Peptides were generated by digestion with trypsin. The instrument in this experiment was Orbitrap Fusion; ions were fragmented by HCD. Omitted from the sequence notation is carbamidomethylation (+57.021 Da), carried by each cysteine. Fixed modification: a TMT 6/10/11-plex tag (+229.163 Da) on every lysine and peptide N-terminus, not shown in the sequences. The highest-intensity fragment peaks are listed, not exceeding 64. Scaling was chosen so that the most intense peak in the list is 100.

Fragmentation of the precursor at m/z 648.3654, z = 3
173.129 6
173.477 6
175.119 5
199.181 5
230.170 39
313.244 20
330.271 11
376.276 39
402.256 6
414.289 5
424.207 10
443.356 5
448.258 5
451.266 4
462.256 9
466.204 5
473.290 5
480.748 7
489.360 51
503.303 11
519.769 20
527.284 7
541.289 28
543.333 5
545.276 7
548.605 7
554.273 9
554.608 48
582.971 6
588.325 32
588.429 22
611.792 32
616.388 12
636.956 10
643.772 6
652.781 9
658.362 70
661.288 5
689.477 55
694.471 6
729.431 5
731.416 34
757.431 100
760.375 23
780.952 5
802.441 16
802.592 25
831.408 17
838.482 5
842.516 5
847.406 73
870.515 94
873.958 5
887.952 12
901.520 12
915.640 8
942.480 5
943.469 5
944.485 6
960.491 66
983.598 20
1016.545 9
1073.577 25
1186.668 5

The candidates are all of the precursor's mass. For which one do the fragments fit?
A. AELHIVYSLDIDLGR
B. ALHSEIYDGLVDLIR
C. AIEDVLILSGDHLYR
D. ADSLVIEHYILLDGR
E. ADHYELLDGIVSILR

AIEDVLILSGDHLYR, listed as C. Looking at matched b and y ions, we get 3 for A, 2 for B, 16 for C, 1 for D and 1 for E.

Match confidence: 99%
Peak labels: y1 at 175.119 | y3 at 451.266 | y4 at 588.325 | y6 at 760.375 | y7 at 847.406 | y7^2+ at 424.207 | y8 at 960.491 | y8^2+ at 480.748 | y9 at 1073.577 | y10 at 1186.668 | b2 at 414.289 | b3 at 543.333 | b4 at 658.362 | b5 at 757.431 | b6 at 870.515 | b7 at 983.598 | y8-H2O at 942.480 | y8-NH3 at 943.469 | a5 at 729.431 | a6 at 842.516 | tag ion at 230.170